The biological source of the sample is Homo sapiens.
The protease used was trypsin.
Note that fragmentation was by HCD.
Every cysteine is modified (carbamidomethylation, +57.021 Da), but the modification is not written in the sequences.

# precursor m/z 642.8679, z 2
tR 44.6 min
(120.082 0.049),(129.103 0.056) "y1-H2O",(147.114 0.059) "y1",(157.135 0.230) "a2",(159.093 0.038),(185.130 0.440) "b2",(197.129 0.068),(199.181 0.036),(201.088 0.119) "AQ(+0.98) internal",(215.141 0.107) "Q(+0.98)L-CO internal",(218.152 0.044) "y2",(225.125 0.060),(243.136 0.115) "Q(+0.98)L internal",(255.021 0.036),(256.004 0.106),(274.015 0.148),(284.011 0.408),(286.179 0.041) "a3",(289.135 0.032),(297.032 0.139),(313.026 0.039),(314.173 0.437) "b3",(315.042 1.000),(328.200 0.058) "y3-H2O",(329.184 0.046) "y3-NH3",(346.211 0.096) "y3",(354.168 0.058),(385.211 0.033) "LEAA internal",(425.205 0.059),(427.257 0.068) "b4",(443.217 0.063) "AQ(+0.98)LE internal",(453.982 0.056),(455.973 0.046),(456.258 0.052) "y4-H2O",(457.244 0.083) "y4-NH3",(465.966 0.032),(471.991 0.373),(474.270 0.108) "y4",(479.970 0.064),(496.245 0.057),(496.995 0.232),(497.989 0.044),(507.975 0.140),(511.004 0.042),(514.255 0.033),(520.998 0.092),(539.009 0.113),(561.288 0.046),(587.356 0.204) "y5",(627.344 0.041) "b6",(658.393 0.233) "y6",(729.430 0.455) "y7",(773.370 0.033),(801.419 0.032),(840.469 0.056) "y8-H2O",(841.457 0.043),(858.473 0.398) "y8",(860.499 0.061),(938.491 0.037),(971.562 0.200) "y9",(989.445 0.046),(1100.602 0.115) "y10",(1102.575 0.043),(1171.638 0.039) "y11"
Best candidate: LAQ(+0.98)LEAALQQAK
Probability: 0.99
Molecular formula: C56H97N15O19
Theoretical neutral mass: 1283.7085 Da
Intensity explained: 50%
Protein's organism: Homo sapiens
Precursor neutral mass: 1283.721 Da
Order not shown by the fragments: none